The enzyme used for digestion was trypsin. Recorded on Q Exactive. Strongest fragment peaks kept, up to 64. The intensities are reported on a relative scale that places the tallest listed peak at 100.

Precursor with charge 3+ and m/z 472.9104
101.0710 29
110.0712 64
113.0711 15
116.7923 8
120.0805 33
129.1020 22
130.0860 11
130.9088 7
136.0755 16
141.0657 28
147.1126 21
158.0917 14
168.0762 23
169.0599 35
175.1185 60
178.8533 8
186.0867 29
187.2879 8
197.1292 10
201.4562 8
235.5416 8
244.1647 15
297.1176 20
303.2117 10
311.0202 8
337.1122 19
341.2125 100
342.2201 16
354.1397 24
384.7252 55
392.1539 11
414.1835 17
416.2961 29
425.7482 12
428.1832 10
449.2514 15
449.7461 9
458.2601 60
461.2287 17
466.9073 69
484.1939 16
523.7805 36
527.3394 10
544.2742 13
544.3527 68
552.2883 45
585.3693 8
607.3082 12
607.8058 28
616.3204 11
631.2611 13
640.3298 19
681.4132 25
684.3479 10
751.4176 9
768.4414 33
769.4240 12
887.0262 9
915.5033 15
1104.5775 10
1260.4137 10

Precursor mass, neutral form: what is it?
In daltons, 1415.709, from (m/z − 1.00728) × 3.

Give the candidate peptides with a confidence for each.
QGQGMFSHQLKR - 0.99

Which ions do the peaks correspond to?
175.1185  y1
303.2117  y2
416.2961  y3
544.3527  y4
681.4132  y5
341.2125  y5(2+)
768.4414  y6
384.7252  y6(2+)
915.5033  y7
458.2601  y7(2+)
523.7805  y8(2+)
552.2883  y9(2+)
616.3204  y10(2+)
186.0867  b2
751.4176  y6-NH3
449.2514  y7-H2O(2+)
449.7461  y7-NH3(2+)
607.3082  y10-H2O(2+)
607.8058  y10-NH3(2+)
168.0762  b2-H2O
169.0599  b2-NH3
297.1176  b3-NH3
354.1397  b4-NH3
484.1939  b5-H2O
631.2611  b6-H2O
428.1832  b8-H2O(2+)
101.0710  a1
158.0917  a2
466.9073  parent-H2O(3+)
110.0712  H immonium
120.0805  F immonium

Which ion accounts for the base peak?
Assignment for m/z 341.2125: y5(2+), i.e. the last 5 residues (HQLKR), charge 2+.

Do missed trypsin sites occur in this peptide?
1 found, after K11.

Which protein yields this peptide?
Uncharacterized protein (LtaPh_3307201, A0A640KRR6, Leishmania tarentolae), residues 17 to 28; it is shared, with other genes numbering 3.

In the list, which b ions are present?
b2.